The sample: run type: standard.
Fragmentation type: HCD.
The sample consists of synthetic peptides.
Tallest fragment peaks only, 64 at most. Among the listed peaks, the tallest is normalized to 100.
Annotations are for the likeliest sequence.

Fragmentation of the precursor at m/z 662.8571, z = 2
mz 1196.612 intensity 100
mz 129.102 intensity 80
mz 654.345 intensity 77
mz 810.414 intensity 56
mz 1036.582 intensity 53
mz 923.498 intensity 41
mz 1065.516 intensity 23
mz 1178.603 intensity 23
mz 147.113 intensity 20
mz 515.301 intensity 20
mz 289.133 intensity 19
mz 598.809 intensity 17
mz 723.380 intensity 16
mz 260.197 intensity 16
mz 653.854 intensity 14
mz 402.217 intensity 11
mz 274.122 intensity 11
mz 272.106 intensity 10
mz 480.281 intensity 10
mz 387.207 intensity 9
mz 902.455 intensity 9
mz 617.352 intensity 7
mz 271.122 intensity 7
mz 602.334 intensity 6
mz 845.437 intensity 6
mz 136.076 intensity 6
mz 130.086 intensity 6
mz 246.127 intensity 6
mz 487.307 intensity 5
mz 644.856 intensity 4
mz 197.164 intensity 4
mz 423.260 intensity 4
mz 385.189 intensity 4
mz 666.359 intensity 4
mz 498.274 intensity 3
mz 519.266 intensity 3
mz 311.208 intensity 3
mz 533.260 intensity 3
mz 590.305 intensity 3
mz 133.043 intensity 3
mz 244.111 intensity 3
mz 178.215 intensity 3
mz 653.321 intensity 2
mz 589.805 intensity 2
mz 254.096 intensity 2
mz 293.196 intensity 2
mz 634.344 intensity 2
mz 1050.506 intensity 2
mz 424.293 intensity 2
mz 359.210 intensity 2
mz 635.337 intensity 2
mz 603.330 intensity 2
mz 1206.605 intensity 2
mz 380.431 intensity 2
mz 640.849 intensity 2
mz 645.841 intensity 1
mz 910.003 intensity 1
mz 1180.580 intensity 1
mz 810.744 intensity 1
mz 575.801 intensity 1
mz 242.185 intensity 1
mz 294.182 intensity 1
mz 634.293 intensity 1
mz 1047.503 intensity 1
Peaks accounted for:
ion	m/z
y1	147.113
y2	260.197
y3	423.260
y4	480.281
y5	666.359
y6	723.380
y7	810.414
y8	923.498
y9	1036.582
y10	1196.612
y10 2+	598.809
b2	289.133
b3	402.217
b4	515.301
b5	602.334
b7	845.437
b8	902.455
b9	1065.516
b9 2+	533.260
b10	1178.603
b10 2+	589.805
y1-H2O	129.102
y1-NH3	130.086
y2-H2O	242.185
b2-H2O	271.122
b2-NH3	272.106
b3-NH3	385.189
b4-NH3	498.274
b9-H2O	1047.503
a4	487.307
prec-H2O 2+	653.854
prec-NH3 2+	654.345
int(C(+57.02)L-CO)	246.127
int(C(+57.02)L)	274.122
int(C(+57.02)LI)	387.207
Imm-C(cam)	133.043
Imm-Y	136.076
b10 2+ iso1	590.305
Top candidate: KC(+57.02)LISGWGYLK [99%]
Modifications: carbamidomethylation on C2; Chemical formula: C62H97N15O15S; Precursor error: -1.0 ppm; Bond coverage: 10 of 10; Residues the ladder does not order: none